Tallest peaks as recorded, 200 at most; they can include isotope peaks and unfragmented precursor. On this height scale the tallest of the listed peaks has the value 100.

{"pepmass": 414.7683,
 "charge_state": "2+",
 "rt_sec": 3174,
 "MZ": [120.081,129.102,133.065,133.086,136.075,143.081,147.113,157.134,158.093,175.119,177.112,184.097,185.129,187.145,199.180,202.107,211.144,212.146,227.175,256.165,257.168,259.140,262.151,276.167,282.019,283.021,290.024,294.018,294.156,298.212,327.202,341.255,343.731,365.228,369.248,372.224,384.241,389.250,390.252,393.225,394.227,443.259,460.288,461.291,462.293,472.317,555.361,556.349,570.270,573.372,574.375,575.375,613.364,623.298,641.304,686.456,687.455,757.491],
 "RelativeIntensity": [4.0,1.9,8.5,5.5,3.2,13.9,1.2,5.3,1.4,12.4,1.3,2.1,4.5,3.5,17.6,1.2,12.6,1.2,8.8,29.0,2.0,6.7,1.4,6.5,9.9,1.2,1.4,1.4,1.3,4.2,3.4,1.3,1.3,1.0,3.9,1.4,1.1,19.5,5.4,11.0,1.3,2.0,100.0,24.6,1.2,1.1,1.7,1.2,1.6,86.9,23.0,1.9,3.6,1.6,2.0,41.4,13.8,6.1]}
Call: AALLALTR (confident, 99%)
Mods: none; Calculated mass: 827.5229 Da; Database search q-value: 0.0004; Neutral mass: 827.522 Da; Order not fixed by the main ion series: none
Peak labels: b(2) at 143.081, int. AL-CO at 157.134, y(1)-NH3 at 158.093, y(1) at 175.119, int. AL at 185.129, int. LL-CO at 199.180, int. LL at 227.175, b(3) at 256.165, b(3)+i at 257.168, y(2)-NH3 at 259.140, y(2) at 276.167, int. ALL at 298.212, a(4) at 341.255, y(6)^2 at 343.731, b(4) at 369.248, y(3)-NH3 at 372.224, y(3) at 389.250, y(3)+i at 390.252, y(4)-NH3 at 443.259, y(4) at 460.288, y(4)+i at 461.291, y(4)+2i at 462.293, y(5)-H2O at 555.361, y(5)-NH3 at 556.349, y(5) at 573.372, y(5)+i at 574.375, y(5)+2i at 575.375, y(6) at 686.456, y(6)+i at 687.455, y(7) at 757.491

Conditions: Peptides were generated by digestion with trypsin. Mass spectrometer Q Exactive, fragmentation HCD.